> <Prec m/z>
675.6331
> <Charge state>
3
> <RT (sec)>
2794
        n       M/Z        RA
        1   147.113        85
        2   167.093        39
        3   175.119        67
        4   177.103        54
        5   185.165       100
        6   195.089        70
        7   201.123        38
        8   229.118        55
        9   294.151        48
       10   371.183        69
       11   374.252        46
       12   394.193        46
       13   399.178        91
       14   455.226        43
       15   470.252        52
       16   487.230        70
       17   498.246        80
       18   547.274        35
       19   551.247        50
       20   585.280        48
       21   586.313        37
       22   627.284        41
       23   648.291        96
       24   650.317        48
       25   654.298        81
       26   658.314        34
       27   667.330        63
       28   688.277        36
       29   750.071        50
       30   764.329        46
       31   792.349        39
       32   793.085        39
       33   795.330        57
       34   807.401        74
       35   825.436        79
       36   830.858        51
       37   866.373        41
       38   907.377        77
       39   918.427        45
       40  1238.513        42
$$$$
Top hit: GFGHVEFYDGEHVDAAM[Oxidation]K
Posterior probability: 0.99
Other contenders: n/a
PTMs: oxidation on M17
Elemental formula: C90H125N23O29S
Matched intensity: 48%
Cleavages seen: 11 of 17
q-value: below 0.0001
From protein: Protein for assembly of pre-ribosomal particles containing 18S rRNA (Esi_0145_0036, D8LF99)
Location: 418-435
Precursor neutral mass: 2023.877 Da
Residues whose order the peaks leave open: G1-H4, F7-D9, G10-E11
Matched peaks: y1 (147.113) | y2 (294.151) | y5 (551.247) | y6 (650.317) | y7(2+) (394.193) | y9(2+) (487.230) | y13(2+) (764.329) | b4 (399.178) | b5 (498.246) | b6 (627.284) | b11 (1238.513) | b14(2+) (795.330) | b15(2+) (830.858) | b16(2+) (866.373) | y9-64(2+) (455.226) | a2 (177.103) | a4 (371.183) | a5 (470.252) | prec-64(3+) (654.298)

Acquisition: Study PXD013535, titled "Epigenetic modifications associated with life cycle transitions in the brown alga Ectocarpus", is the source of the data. The biological source of the sample is Ectocarpus siliculosus. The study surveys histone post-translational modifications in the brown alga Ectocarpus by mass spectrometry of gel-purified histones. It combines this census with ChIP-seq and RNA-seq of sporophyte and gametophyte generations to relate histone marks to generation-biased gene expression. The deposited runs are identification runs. Experimental condition: strain: Ec32; material: histones from isolated nuclei; extract: acid-extracted histones, SDS-PAGE gel band, protease digest. Digest: trypsin. Acquired on Q Exactive HF-X with HCD.